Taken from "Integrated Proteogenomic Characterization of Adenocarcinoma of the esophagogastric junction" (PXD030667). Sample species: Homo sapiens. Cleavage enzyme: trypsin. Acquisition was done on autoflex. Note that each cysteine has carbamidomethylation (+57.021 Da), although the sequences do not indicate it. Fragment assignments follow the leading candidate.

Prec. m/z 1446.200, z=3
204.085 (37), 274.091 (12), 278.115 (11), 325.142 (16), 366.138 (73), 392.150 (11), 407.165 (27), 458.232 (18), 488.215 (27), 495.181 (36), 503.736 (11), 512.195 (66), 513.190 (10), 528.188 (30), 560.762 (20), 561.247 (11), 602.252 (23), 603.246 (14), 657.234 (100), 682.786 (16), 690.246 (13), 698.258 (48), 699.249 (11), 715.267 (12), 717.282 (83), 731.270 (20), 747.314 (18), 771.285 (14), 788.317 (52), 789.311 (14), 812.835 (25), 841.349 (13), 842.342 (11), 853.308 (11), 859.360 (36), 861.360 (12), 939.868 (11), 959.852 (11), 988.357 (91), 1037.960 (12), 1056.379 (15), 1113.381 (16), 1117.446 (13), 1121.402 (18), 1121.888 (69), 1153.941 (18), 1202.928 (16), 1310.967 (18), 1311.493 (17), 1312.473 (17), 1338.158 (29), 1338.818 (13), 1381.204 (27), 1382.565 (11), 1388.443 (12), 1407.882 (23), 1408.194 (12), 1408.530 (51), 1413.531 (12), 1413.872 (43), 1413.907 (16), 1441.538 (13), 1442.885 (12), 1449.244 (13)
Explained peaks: 458.23: y4, 488.22: b4, 560.76: y9++, 602.25: b5, 682.79: y11++, 717.28: b6, 747.31: y12++, 771.29: b7-NH3, 788.32: b7, 841.35: b8-H2O, 842.34: b8-NH3, 859.36: b8, 959.85: y15++, 988.36: y16++, 1121.40: y18++, 1153.94: y19-H3PO4++, 1202.93: y19++, 1310.97: y21++, 1338.16: y33+++, 1413.53: p-H3PO4+++, 1413.87: p-H3PO4+++ 13C
Putative IDs: {"[Gln->pyro-Glu]-QVNYNDAAQEDQDNQSEYS[Phospho]VGS[Phospho]EEEDEDFDERPEGR": 0.75, "[Gln->pyro-Glu]-QVNYNDAAQEDQDNQSEY[Phospho]SVGS[Phospho]EEEDEDFDERPEGR": 0.10}
The fragments leave the site open.